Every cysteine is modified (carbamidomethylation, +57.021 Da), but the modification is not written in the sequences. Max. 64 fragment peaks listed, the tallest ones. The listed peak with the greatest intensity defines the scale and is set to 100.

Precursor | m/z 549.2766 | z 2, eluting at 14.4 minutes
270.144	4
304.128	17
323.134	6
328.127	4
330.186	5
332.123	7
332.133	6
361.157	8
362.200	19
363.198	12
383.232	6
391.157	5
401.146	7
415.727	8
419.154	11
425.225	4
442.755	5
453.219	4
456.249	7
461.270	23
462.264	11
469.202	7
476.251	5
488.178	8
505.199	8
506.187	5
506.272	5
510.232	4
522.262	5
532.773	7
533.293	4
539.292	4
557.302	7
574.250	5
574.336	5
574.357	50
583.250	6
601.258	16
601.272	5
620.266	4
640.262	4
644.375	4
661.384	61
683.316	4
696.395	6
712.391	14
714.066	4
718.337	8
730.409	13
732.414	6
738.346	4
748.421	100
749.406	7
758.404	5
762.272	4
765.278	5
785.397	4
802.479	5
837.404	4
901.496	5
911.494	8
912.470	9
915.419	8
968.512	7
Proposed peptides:
1. EGYSSLVGSAK: 99%
Molecular formula: C47H76N12O18; Calculated mass: 1096.5401 Da; Precursor error: -1.3 ppm; Explained intensity: 51%; Observed mass: 1096.539 Da; Order not shown by the fragments: G8-K11
Peak identities:
b3-H2O: 332.123
y4: 362.200
b4-H2O: 419.154
y9++: 456.249
y5: 461.270
y10-NH3++: 476.251
b5-H2O: 506.187
y6: 574.357
y7: 661.384
b7-H2O: 718.337
y8-H2O: 730.409
y8: 748.421
y9: 911.494
y10: 968.512

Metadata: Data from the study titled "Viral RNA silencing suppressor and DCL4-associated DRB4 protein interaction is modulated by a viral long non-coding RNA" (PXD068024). The sample was obtained from Nicotiana benthamiana. Agroinfiltrated leaves; biotin 200 µM for 6 h; RIPA lysis, desalting, streptavidin bead enrichment, on-bead trypsin digestion; nanoElute 2 with timsTOF Pro 2, DDA. Anti-Flag immunoprecipitation runs on Q Exactive Plus. Experimental condition: material: leaf; treatment: TurboID-EYFP-p14 (bait); extract: streptavidin enrichment of biotinylated proteins; dose: 200 µM biotin; time: 40 h post-infiltration plus 6 h biotin; method: timsTOF Pro 2, DDA. Protease: trypsin.